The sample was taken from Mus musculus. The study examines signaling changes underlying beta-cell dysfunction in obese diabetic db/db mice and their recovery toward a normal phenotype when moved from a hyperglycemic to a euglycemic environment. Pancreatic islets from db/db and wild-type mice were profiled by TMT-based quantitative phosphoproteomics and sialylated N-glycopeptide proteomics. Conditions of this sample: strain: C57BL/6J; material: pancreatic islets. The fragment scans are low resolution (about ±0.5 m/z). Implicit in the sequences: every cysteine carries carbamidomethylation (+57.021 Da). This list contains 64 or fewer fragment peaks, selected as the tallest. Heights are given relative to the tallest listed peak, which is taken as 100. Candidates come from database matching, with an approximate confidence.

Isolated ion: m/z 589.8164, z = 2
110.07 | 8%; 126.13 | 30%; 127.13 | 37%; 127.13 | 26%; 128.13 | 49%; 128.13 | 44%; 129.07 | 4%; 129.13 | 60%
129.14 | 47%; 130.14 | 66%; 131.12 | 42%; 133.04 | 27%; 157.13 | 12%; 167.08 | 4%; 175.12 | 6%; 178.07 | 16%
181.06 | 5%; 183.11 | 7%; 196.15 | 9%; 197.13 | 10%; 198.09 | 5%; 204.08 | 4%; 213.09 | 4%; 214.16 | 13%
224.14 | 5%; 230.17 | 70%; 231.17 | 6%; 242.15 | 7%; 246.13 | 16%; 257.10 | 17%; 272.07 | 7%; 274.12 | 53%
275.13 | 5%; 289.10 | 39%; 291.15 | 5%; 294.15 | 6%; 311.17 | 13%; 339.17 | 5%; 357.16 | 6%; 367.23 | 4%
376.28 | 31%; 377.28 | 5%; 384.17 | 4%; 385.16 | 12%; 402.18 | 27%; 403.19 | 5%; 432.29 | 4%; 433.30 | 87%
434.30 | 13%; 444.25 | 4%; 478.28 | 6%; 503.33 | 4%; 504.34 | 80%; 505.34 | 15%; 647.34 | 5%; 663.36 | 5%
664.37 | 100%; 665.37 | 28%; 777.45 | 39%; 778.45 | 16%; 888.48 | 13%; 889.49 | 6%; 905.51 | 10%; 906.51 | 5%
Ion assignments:
y(1)	175.12
y(2)	274.12
b(3)	242.15
b(5)	504.34
b(6)	664.37
b(7)	777.45
b(8)	905.51
b(3)-H2O	224.14
b(6)-NH3	647.34
b(8)-NH3	888.48
a(3)	214.16
y(1)-H2O or a(2)	157.13
b(5) iso1	505.34
b(6) iso1	665.37
b(7) iso1	778.45
b(8)-NH3 iso1	889.49
b(8) iso1	906.51
Candidates:
1. ALGFDCLKVR (confidence 40%)
2. something unlisted (confidence 60%)
Precursor neutral mass: 1177.618 Da